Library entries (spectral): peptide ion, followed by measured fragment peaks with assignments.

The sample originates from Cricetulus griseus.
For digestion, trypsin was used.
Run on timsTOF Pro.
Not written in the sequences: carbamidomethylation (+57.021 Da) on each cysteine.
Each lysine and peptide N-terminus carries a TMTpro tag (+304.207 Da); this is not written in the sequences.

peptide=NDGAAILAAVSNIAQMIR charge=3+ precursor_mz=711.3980
143.114   12%
159.104   4%
185.073   4%
185.133   7%
187.127   4%
200.121   14%
202.084   15%
229.127   5%
253.244   23%
257.256   29%
259.260   37%
263.276   29%
265.281   26%
311.207   5%
313.117   7%
313.259   9%
315.165   12% <int(SNI)>
331.190   5%
333.125   10%
347.201   7%
349.233   15%
365.169   6%
367.192   8%
547.299   5% <y4>
591.301   15% <b3>
618.337   9% <y5>
634.343   7% <a4>
662.338   44% <b4>
705.383   9% <a5>
731.378   6%
733.376   100% <b5>
818.464   5% <a6>
845.466   7% <y7>
846.461   37% <b6>
932.497   39% <y8>
959.543   11% <b7>
1030.580   5% <b8>
1031.567   14% <y9>
1102.602   13% <y10>
1173.635   10% <y11>
Assignment confidence: 99%

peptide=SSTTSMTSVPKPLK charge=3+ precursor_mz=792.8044
159.109   2%
171.077   3%
230.169   2%
251.194   59%
255.250   79%
259.264   80%
261.270   71%
265.284   83%
285.152   2%
345.294   2%
451.317   3% <y1>
461.299   2%
530.361   4%
661.454   18% <y3>
681.371   3% <b4>
750.395   3% <b5-H2O>
768.402   6% <b5>
844.484   2%
899.449   6% <b6>
1000.490   4% <b7>
1029.681   3%
1033.689   3%
1035.696   4%
1069.516   5% <b8-H2O>
1087.527   7% <b8>
1110.640   4%
1168.584   5% <b9-H2O>
1186.595   6% <b9>
1190.811   36% <y5>
1289.870   5% <y6>
1585.934   2%
1715.940   15% <b11>
1985.156   2% <y13>
2147.239   5%
2215.266   27%
2218.267   11%
2221.281   32%
2358.392   5%
2375.390   19%
2376.393   100% <parent>
Assignment confidence: 99%